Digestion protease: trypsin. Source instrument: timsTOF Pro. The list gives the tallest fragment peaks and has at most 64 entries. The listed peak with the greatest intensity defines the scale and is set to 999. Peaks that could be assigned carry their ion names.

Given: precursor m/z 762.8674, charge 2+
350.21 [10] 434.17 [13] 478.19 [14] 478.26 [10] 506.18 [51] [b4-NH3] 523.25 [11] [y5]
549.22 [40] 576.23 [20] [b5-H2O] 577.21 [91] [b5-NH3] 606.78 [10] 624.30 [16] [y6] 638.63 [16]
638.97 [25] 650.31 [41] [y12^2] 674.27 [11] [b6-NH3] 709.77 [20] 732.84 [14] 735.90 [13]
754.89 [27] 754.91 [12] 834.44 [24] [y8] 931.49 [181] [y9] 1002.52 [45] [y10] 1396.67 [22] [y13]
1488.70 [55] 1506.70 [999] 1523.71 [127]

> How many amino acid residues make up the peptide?
It contains 14 residues.

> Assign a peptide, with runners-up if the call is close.
QPC(cam)HAPPLTSGTMK
Est. probability: 99%
Lower-ranked matches: none found

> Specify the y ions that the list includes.
y5, y6, y8, y9, y10, y12 and y13.